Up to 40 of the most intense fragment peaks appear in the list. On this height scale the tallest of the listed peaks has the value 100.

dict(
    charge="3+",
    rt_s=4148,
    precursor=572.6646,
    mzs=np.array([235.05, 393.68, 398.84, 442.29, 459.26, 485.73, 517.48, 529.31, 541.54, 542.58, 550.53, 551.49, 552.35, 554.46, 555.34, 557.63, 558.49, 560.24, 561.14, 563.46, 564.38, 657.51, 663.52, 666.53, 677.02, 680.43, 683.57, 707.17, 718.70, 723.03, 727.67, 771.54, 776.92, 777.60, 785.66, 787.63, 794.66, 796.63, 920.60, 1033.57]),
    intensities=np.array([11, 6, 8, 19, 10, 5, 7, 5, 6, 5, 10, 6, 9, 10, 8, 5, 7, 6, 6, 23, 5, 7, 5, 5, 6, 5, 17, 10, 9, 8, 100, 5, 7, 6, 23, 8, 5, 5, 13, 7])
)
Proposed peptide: YVTERAAELLGRPLK
Reliability: 99%
Alternatives: none close
Elemental formula: C77H130N22O22
Matched intensity: 50%
Bonds covered: 6 of 14
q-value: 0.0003
Source protein: Acetate kinase (ackA, P37877)
Order not fixed by the main ion series: Y1-V2, E4-E8, L10-R12, P13-L14
Ion assignments: 398.84 is y(7)++; 517.48 is b(9)++; 552.35 is y(5)-H2O+; 666.53 is y(6)-NH3+; 677.02 is y(12)++; 680.43 is b(12)++; 683.57 is y(6)+; 718.70 is y(13)-H2O++; 727.67 is y(13)++; 785.66 is b(14)++; 796.63 is y(7)+; 920.60 is b(8)+; 1033.57 is b(9)+

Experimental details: Species sampled: Bacillus subtilis subsp. subtilis str. 168. Sample conditions: strain: 168 trp+; material: cells; extract: Lys-C digest; method: LTQ Orbitrap Elite, CID. MS2 fragmentation method: CID. Fragment m/z values are accurate only to about 0.5.